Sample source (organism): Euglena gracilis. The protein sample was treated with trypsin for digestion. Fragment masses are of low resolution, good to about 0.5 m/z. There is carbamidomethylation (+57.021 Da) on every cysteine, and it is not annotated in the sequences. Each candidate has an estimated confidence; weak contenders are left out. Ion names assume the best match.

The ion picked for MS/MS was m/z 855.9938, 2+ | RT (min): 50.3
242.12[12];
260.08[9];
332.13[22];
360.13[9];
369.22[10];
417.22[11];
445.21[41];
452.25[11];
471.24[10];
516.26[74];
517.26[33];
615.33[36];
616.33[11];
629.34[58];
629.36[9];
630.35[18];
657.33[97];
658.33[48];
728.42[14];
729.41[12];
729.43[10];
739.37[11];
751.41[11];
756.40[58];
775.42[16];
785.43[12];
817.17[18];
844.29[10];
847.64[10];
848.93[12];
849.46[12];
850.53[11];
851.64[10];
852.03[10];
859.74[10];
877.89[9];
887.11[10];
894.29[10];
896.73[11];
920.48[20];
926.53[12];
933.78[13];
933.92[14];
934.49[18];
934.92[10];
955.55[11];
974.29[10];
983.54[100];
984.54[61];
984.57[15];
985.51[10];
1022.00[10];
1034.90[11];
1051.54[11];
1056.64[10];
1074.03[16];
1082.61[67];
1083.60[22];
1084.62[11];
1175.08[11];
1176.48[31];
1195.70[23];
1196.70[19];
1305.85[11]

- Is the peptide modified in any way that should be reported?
  Yes, it has oxidation on M3.

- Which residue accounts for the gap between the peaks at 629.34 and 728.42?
  The spacing of 99.08 matches valine (V), whose residue mass is 99.07.

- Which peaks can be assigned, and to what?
  657.33 y6
756.40 y7
926.53 y9
983.54 y10
1082.61 y11
1195.70 y12
516.26 b5
629.34 b6
728.42 b7
785.43 b8
955.55 b10
739.37 y7-NH3
417.22 a4
332.13 y3 or b3
445.21 y4 or b4
517.26 b5 M+1
658.33 y6 M+1
984.54 y10 M+1
1083.60 y11 M+1
1196.70 y12 M+1

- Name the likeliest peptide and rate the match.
  LAM[+15.9949]LAIVGAVVPDIQGK 0.99

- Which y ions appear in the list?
  y6, y7, y9, y10, y11 and y12.

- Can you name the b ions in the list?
  b5, b6, b7, b8 and b10.

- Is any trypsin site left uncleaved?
  No.